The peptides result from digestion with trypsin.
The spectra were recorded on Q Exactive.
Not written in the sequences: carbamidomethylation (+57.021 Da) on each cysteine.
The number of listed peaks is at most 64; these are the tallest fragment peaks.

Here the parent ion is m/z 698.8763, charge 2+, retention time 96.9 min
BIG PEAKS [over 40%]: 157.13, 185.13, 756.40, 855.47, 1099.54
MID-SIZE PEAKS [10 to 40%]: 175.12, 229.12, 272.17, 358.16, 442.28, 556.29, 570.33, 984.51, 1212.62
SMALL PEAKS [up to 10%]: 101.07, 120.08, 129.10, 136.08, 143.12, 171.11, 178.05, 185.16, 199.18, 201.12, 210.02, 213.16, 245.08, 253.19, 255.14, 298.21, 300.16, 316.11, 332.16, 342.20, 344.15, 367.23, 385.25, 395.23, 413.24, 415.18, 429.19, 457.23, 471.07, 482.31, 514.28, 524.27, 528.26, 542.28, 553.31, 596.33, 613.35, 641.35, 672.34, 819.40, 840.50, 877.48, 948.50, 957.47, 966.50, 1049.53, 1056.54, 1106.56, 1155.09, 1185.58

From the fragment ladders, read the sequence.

The precursor sits at m/z 698.8763 with charge 2+, so the neutral mass is 1395.738 Da.

With water plus a proton (19.018) as the starting point, the y ladder from the C-terminus reads:
y1 175.12: +156.10 = R
y2 272.17: +97.05 = P
y3 385.25: +113.08 = L/I
y4 442.28: +57.03 = G
y5 570.33: +128.05 = Q
y(n) 756.40: +186.07 = a mass that would fit W, or A + D, or E + G
y(n) 855.47: +99.07 = V
y(n) 984.51: +129.04 = E
y(n) 1099.54: +115.03 = D
y(n) 1212.62: +113.08 = L/I
From the last y ion to the whole peptide (MH+): 184.13 = a mass that would fit A + L/I

Starting from a proton (1.007), the b series reads from the N-terminus:
b2 185.13: +184.12 = a mass that would fit A + L/I
b3 298.21: +113.08 = L/I
b4 413.24: +115.03 = D
b5 542.28: +129.04 = E
b6 641.35: +99.07 = V

These steps get as far as {184.12}LDEV{186.07}QGLPR, leaving the gaps open. Leu and Ile weigh the same, so both are written L.

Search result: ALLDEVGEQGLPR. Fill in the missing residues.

The gap of 184.12 is AL, calculated 184.121.
The gap of 186.07 is GE, calculated 186.064.
The whole peptide comes to 1395.736 Da, against 1395.738 measured.

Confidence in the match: 99%
Fragment matches: {"175.12": "y1", "272.17": "y2", "385.25": "y3", "442.28": "y4", "570.33": "y5", "756.40": "y7", "855.47": "y8", "984.51": "y9", "1099.54": "y10", "1212.62": "y11", "185.13": "b2", "298.21": "b3", "413.24": "b4", "542.28": "b5", "641.35": "b6", "255.14": "y2-17", "553.31": "y5-17", "966.50": "y9-18", "395.23": "b4-18", "524.27": "b5-18", "157.13": "a2", "514.28": "a5", "613.35": "a6", "143.12": "int(GL-28)", "171.11": "int(GL)", "201.12": "int(LD-28)", "229.12": "int(LD)", "245.08": "int(DE)", "342.20": "int(LLD)", "344.15": "int(DEV)", "358.16": "int(LDE)", "415.18": "int(EVGE)", "457.23": "int(LDEV)", "101.07": "immonium Q"}